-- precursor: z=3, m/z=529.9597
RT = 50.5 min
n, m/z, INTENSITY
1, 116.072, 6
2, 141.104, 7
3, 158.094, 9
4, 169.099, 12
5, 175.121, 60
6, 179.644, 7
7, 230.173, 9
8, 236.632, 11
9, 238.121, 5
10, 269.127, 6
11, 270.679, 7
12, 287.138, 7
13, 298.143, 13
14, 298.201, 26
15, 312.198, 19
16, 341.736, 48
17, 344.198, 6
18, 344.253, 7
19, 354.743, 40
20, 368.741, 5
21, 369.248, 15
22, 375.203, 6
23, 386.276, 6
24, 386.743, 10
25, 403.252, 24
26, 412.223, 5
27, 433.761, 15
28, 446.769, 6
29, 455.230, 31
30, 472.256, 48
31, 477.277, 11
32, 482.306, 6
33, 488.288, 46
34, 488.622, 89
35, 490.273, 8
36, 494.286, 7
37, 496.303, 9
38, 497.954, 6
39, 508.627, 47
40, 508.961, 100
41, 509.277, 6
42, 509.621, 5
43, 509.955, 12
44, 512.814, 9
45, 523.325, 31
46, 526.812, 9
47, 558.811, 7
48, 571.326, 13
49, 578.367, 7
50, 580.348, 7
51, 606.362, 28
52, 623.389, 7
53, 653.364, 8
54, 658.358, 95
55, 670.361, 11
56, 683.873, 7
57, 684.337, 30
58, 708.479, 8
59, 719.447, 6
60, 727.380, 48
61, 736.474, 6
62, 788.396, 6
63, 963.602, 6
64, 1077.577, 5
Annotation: 175.12 y1+ +R, 375.20 y3+ +AE, 472.26 y4+ +P, 236.63 y4++, 571.33 y5+ +V, 658.36 y6+ +S, 386.28 b1+ +[+229.1629]-R, 270.68 b3++ +PG, 509.28 b7++, 558.81 b8++ +V, 158.09 y1-NH3+, 287.14 y2-NH3+, 455.23 y4-NH3+, 523.33 b3-NH3+, 298.14 internal PAE, 230.17 cleaved tag
Top hit: [+229.1629]-RPGM[+31.9898]INSVPAER, 85%
Calculated monoisotopic mass: 1586.8402 Da
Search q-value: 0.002
From protein: Dihydropteroate synthase DHPS (Dhaf_2792, B8FX97)
Location: 93-104
Observed mass: 1586.857 Da
Order not fixed by the main ion series: P2-G3, M4-N6, A10-E11

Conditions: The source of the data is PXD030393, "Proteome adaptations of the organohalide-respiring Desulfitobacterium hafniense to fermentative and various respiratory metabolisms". The biological source of the sample is Desulfitobacterium hafniense DCB-2. The sample: strain: DCB-2; material: cells; extract: OFF-Gel peptide fraction; fraction: 12. Digestion protease: trypsin. Spectra were recorded on Orbitrap Fusion Lumos using HCD fragmentation.